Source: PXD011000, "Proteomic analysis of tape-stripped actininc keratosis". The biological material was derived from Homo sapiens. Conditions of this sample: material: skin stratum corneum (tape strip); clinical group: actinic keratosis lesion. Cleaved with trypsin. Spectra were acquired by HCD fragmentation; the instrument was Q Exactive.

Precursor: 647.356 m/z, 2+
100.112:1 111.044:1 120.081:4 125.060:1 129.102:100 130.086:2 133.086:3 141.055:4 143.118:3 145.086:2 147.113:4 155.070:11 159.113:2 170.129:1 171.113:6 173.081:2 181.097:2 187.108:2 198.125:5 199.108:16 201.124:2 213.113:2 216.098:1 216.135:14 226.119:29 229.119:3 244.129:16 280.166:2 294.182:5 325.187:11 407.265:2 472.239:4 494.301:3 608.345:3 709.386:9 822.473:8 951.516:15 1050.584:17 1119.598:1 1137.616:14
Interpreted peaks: 147.113 is y1; 294.182 is y2; 407.265 is y3; 494.301 is y4; 608.345 is y5; 709.386 is y6; 822.473 is y7; 951.516 is y8; 1050.584 is y9; 1137.616 is y10; 244.129 is b2; 472.239 is b4; 130.086 is y1-NH3; 1119.598 is y10-H2O; 226.119 is b2-H2O; 325.187 is b3-H2O; 129.102 is a1; 216.135 is a2; 159.113 is int. SV-CO; 187.108 is int. SV; 201.124 is int. SL; 216.098 is int. TN; 229.119 is int. VE; 120.081 is immonium F
Assignment: (cam)-VSVELTNSLFK, leaning, 80%